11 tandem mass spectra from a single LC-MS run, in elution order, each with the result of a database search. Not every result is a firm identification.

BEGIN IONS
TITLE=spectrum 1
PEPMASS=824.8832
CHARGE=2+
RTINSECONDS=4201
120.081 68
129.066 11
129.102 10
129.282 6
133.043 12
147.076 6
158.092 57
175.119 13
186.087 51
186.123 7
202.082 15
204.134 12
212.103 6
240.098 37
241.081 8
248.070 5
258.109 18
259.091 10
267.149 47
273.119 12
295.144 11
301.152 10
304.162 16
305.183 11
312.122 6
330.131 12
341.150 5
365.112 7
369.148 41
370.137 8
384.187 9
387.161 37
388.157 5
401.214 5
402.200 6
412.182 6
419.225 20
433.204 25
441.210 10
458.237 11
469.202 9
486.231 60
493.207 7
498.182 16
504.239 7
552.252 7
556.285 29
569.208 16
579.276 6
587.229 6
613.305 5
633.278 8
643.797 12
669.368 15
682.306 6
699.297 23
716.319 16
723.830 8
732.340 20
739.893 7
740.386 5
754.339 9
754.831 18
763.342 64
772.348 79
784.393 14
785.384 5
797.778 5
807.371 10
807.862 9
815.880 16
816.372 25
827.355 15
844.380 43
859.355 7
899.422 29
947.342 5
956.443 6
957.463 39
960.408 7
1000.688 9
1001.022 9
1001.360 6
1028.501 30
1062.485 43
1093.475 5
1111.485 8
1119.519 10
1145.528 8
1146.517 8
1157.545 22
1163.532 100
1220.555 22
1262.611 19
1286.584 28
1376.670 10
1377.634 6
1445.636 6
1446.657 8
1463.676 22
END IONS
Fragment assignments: 129.102 y1-H2O, 158.092 a2, 186.087 b2, 186.123 y2-H2O, 202.082 internal-SN, 204.134 y2, 273.119 b3, 301.152 internal-SNV, 305.183 y3, 369.148 b4-H2O, 370.137 b4-NH3, 384.187 y7-NH3^2, 387.161 b4, 401.214 y4-H2O, 402.200 y4-NH3, 419.225 y4, 441.210 y8-H2O^2, 458.237 a5, 469.202 b5-NH3, 486.231 b5, 556.285 y5, 669.368 y6, 723.830 y13-NH3^2, 732.340 y13^2, 784.393 y7, 815.880 parent-H2O^2, 816.372 parent-NH3^2, 899.422 y8, 1062.485 y9, 1093.475 b10, 1145.528 y10-H2O, 1163.532 y10, 1262.611 y11, 1445.636 b13, 1446.657 y13-NH3, 1463.676 y13
Sequences that fit:
#1 (cam)-GASNVTYDDIHNTGK (confidence 0.70)

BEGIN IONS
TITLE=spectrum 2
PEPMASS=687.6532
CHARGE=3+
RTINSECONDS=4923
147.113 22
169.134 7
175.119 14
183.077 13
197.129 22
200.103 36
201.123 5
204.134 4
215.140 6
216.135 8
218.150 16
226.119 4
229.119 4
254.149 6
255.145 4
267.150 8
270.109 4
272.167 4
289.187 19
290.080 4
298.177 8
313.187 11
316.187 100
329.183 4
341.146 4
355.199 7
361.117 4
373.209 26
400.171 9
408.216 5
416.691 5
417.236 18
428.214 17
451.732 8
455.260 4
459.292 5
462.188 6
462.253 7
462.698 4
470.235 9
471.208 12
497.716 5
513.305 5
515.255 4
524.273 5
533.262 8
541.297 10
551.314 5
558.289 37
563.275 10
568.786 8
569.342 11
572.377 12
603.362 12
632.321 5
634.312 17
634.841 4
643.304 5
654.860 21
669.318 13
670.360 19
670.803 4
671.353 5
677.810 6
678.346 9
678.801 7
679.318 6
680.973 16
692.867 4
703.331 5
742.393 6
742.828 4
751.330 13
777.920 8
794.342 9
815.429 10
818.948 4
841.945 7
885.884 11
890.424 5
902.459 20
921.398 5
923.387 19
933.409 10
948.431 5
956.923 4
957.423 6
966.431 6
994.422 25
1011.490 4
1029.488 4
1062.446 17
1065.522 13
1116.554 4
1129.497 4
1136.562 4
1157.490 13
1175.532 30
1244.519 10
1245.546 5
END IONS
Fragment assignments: 147.113 y1, 201.123 y2-NH3, 218.150 y2, 270.109 internal-PGD, 289.187 y3, 341.146 internal-PGDA, 355.199 internal-KEP, 361.117 internal-AC(cam)E, 408.216 y8^2, 451.732 y9^2, 497.716 b8^2, 533.262 y10^2, 558.289 y6, 563.275 b4, 568.786 y11^2, 634.312 b5, 669.318 y7-H2O, 677.810 b11-H2O^2, 680.973 parent-H2O^3, 742.828 b12-NH3^2, 751.330 b12^2, 794.342 b6, 815.429 y8, 885.884 b15^2, 902.459 y9, 921.398 b16^2, 923.387 b7, 956.923 b17^2, 957.423 b17^2 iso1, 966.431 a8, 994.422 b8, 1065.522 y10, 1129.497 a9, 1136.562 y11, 1157.490 b9, 1244.519 b10
Sequences that fit:
#1 RC(cam)FVAC(cam)EAYSKEPGDAAK via the M+2 peak (confidence 0.99)

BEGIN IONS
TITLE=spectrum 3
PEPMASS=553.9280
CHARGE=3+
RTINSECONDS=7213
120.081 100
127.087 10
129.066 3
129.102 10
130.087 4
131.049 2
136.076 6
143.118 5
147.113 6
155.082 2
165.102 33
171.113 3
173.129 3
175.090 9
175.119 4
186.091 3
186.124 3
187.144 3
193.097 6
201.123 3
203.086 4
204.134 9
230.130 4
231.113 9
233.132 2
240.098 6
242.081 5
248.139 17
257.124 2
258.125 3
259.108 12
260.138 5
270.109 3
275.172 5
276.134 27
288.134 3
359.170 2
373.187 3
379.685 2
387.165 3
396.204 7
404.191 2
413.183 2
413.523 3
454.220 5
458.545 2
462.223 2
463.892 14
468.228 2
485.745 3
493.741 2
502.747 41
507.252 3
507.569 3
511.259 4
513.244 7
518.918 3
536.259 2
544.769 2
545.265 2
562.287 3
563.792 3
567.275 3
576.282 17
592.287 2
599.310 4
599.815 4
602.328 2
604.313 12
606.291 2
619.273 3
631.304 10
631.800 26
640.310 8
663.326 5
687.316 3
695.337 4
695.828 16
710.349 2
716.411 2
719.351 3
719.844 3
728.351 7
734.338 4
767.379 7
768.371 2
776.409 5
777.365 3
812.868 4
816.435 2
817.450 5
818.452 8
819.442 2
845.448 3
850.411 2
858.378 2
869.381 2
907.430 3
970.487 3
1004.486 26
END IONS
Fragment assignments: 175.090 a2, 175.119 y1, 203.086 b2, 288.134 y5-NH3^2, 485.745 y9^2, 563.792 y11^2, 592.287 y5, 599.310 y12^2, 599.815 y12^2 iso1, 663.326 y6, 719.351 y14-H2O^2, 719.844 y14-NH3^2, 728.351 y14^2, 776.409 y7, 970.487 y9
Sequences that fit:
#1 AMEEAGVGHLASLC(cam)GR via the M+2 peak (confidence 0.75)

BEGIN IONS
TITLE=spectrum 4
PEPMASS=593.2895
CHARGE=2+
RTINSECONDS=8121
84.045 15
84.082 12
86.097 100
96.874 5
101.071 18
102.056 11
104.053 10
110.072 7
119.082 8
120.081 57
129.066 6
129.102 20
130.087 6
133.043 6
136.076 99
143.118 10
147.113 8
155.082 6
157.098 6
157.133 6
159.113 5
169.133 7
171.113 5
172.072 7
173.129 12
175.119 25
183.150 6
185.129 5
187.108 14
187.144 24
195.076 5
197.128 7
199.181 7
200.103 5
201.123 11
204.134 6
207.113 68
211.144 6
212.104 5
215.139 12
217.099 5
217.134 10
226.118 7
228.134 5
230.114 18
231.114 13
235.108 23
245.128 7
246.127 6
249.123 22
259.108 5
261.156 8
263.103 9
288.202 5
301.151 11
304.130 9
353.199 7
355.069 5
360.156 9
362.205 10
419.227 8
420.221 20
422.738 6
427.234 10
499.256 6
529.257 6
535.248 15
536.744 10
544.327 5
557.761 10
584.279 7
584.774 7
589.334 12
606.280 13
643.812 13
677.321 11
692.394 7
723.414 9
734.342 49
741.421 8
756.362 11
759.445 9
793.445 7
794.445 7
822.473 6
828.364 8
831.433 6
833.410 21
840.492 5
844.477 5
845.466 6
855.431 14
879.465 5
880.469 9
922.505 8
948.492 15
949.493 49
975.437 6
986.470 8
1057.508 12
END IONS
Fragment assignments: 84.045 immonium E-H2O, 84.082 immonium K-NH3, 101.071 a1, 102.056 immonium E, 104.053 immonium M, 110.072 immonium H, 129.102 y1-H2O, 130.087 y1-NH3, 147.113 y1, 187.108 y2-NH3, 200.103 b2, 204.134 y2, 261.156 y3, 362.205 y4, 499.256 y5, 529.257 y10^2, 584.279 parent-H2O^2, 584.774 parent-NH3^2, 756.362 y7, 855.431 y8, 986.470 y9, 1057.508 y10
Sequences that fit:
#1 QAMVEQHTGGK (confidence 0.90)

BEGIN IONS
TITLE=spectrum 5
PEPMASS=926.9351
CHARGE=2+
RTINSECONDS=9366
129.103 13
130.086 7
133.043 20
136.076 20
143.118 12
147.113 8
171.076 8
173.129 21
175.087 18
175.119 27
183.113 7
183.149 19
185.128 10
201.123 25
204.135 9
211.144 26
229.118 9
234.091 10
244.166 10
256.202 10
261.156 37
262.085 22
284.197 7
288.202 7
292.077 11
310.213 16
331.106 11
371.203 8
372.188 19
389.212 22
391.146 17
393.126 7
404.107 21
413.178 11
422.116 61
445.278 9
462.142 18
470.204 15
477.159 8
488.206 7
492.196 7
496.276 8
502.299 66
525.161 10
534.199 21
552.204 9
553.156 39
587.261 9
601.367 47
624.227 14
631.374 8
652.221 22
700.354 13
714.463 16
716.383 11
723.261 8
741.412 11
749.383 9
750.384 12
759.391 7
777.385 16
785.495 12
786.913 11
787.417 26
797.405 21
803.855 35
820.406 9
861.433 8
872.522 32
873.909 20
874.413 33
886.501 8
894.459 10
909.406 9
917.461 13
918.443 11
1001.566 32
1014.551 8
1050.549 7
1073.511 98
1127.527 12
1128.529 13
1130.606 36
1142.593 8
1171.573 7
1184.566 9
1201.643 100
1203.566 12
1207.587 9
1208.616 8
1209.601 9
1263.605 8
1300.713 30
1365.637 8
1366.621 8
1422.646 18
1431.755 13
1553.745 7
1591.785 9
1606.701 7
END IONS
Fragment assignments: -
Sequences that fit: unidentified

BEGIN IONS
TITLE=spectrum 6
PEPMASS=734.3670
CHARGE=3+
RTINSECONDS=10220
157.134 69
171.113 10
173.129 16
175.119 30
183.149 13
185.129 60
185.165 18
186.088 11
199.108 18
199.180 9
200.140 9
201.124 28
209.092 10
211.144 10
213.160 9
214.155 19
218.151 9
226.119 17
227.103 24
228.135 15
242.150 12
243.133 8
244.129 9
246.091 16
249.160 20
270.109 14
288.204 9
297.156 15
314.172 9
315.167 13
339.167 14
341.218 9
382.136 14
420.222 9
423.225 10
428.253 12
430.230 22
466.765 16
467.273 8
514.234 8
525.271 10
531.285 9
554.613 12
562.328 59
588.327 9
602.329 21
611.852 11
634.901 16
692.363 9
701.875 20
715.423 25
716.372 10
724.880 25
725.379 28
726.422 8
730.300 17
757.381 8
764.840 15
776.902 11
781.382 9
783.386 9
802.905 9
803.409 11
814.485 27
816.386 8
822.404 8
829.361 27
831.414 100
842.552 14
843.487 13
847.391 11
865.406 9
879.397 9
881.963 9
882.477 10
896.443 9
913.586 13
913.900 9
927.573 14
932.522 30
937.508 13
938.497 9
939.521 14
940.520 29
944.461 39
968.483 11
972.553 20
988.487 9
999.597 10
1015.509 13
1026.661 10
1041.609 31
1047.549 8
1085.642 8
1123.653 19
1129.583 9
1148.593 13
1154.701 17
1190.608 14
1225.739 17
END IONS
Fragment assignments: 157.134 a2, 185.129 b2, 270.109 internal-PGD, 314.172 b3, 423.225 y3, 466.765 y7^2, 514.234 internal-PGDML, 822.404 y14-H2O^2, 831.414 y14^2, 932.522 y7, 944.461 y16^2, 1047.549 y8, 1148.593 y9
Sequences that fit:
#1 ALEPEPGDMLTDPQK(cam)VFEK (confidence 0.30)
#2 ALEPEPGDMLTDPQKVFE(cam)K (confidence 0.05)

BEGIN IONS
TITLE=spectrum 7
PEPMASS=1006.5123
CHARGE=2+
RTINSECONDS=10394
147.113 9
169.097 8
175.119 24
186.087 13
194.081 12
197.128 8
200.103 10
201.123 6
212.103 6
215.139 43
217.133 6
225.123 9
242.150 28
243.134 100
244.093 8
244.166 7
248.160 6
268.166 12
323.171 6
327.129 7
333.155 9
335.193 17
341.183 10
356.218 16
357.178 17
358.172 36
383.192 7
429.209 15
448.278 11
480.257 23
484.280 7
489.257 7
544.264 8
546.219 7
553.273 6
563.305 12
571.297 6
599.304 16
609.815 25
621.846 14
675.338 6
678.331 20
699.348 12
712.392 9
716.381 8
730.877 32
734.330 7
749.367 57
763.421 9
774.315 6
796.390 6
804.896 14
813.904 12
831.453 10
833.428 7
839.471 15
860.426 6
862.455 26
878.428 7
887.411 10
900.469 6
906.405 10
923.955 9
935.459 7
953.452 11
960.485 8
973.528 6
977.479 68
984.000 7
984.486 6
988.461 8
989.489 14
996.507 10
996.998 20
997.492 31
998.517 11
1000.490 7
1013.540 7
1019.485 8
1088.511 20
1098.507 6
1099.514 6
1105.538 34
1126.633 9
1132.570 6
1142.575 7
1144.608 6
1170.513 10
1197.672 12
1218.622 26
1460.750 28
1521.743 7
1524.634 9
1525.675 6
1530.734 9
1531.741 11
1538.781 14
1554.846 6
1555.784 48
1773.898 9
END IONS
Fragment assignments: 175.119 y1, 186.087 b2, 333.155 b3, 480.257 y4, 489.257 b4, 699.348 b12-H2O^2, 1013.540 b9, 1521.743 y13, 1530.734 b13, 1531.741 b13 iso1
Sequences that fit:
#1 NAFRPQTVVELC(cam)DAFSR via the M+2 peak (confidence 0.50)

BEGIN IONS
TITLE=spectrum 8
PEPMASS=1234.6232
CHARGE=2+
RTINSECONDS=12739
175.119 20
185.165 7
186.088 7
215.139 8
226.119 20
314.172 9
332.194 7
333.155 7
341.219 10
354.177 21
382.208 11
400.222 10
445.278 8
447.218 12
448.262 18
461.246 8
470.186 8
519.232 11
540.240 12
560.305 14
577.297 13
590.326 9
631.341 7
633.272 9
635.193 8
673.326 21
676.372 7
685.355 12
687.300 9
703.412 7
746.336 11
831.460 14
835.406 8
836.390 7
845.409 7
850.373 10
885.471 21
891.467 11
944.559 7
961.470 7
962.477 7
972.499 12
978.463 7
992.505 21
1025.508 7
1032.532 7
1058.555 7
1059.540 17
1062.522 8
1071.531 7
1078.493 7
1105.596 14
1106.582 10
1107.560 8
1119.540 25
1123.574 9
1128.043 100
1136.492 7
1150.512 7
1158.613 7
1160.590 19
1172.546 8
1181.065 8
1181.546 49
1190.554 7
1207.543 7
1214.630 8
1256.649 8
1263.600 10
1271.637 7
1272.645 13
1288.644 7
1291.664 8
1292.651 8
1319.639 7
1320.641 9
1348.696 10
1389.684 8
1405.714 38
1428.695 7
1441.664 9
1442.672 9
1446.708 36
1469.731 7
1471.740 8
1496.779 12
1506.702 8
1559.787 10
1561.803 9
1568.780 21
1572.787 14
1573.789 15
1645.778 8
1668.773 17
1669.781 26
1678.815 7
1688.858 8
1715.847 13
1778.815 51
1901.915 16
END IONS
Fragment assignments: 185.165 a2, 354.177 internal-PQQ, 448.262 y4, 540.240 internal-PQQGE, 577.297 y5, 676.372 y6, 891.467 y8, 992.505 y9, 1062.522 b9, 1105.596 y10, 1119.540 b10, 1128.043 y20^2, 1291.664 y11, 1348.696 y12, 1405.714 y13, 1568.780 y14, 1645.778 b15-H2O, 1715.847 y15, 1901.915 y17
Sequences that fit:
#1 VIPQQGEFYGGWITSQVEGPFK via the M+1 peak (confidence 0.99)

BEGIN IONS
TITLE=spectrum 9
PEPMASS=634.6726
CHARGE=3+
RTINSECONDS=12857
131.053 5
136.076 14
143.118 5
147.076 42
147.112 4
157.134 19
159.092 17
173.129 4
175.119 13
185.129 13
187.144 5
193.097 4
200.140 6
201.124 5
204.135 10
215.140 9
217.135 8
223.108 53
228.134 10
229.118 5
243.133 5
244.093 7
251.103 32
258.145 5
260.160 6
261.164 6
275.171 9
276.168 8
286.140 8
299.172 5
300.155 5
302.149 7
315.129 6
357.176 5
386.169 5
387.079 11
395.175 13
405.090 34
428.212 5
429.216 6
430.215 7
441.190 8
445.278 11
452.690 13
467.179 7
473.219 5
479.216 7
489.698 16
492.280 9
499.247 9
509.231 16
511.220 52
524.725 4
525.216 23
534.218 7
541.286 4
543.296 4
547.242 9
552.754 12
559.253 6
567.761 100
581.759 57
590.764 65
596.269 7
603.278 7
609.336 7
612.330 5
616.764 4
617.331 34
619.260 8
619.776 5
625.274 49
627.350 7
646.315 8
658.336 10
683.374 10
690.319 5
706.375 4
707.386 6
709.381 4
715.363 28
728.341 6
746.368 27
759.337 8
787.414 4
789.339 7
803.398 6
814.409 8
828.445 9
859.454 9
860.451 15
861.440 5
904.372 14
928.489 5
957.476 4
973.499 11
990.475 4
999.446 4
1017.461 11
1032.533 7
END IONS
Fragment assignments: 147.112 y1, 157.134 a2, 185.129 b2, 204.135 y2, 258.145 y3-NH3, 275.171 y3, 300.155 b3, 428.212 b4, 445.278 y5, 499.247 b5, 612.330 b6, 617.331 y7, 683.374 b7, 746.368 y8, 814.409 b8, 859.454 y9, 860.451 y9 iso1, 973.499 y10
Sequences that fit:
#1 ALDQALAMLNLEGN(deam)GLAGK via the M+2 peak (confidence 0.85)

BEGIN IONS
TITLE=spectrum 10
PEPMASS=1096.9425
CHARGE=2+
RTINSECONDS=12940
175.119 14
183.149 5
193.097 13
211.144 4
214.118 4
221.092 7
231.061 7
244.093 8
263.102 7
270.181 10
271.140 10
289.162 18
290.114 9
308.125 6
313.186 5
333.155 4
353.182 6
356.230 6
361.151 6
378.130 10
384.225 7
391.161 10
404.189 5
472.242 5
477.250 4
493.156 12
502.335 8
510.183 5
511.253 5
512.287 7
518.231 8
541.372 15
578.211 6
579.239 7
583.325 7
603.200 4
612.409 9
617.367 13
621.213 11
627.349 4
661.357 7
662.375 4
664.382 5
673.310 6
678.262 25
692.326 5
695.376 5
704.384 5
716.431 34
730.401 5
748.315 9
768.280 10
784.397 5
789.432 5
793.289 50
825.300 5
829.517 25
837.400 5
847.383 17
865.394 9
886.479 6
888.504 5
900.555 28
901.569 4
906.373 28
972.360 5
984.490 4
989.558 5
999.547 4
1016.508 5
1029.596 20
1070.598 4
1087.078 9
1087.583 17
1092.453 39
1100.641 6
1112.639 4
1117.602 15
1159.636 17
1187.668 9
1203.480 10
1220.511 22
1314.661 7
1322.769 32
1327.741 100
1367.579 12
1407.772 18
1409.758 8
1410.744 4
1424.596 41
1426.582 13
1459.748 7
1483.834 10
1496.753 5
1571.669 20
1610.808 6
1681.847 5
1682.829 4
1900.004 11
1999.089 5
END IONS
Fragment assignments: 175.119 y1, 231.061 b2, 289.162 y2, 333.155 internal-QFG, 378.130 b3, 391.161 internal-FDQ, 404.189 y3, 493.156 b4, 518.231 y4, 603.200 b5-H2O, 621.213 b5, 678.262 y5, 768.280 b6, 793.289 y6, 825.300 b7, 906.373 y7, 1092.453 y8, 1203.480 y9-NH3, 1220.511 y9, 1367.579 y10, 1424.596 y11, 1571.669 y12
Sequences that fit:
#1 DDFDQFGFQWIDC(cam)NDNR via the M+1 peak (confidence 0.99)

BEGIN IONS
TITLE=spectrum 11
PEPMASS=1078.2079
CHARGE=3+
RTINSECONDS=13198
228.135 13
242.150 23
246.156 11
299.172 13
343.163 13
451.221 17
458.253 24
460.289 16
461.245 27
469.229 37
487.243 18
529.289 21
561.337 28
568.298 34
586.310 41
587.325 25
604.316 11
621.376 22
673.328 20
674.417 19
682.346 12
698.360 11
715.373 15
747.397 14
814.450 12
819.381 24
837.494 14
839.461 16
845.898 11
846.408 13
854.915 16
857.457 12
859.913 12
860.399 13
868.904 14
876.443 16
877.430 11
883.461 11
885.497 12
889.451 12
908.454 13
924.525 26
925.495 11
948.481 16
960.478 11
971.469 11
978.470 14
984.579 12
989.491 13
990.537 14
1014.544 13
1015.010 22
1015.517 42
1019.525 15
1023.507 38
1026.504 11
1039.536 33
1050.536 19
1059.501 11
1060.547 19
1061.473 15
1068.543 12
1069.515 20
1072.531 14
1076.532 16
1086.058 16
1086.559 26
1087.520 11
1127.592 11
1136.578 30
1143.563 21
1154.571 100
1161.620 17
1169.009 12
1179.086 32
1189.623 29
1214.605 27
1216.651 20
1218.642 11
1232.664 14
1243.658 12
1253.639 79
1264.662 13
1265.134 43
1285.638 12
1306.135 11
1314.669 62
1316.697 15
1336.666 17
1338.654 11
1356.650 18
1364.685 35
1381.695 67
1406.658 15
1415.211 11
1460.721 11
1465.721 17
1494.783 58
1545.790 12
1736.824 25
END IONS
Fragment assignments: 228.135 internal-QV, 242.150 internal-LQ, 246.156 y2, 343.163 internal-QVD, 460.289 y4, 561.337 y5, 586.310 b12-H2O^2, 621.376 b6, 674.417 y6, 682.346 y12-H2O^2, 819.381 b16^2, 837.494 y7, 859.913 b17-H2O^2, 868.904 b17^2, 883.461 y16^2, 924.525 y8, 948.481 b9, 989.491 b19^2, 1019.525 b10, 1039.536 y9, 1069.515 y19-NH3^2, 1076.532 b11, 1087.520 b21-H2O^2, 1136.578 y10-H2O, 1154.571 y10, 1189.623 b12, 1253.639 y11, 1336.666 b13, 1364.685 y12-NH3, 1381.695 y12, 1465.721 b14, 1494.783 y13, 1736.824 b17
Sequences that fit:
#1 SIGLHLPDDAGLM(ox)EDGVLQVDDSYLTTLAR via the M+2 peak (confidence 0.99)

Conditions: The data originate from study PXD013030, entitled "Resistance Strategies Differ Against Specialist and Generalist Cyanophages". Sample conditions: organism: Synechococcus; treatment: cyanophage infection. Cleaved with trypsin. MS2 spectra: HCD, acquired on Q Exactive.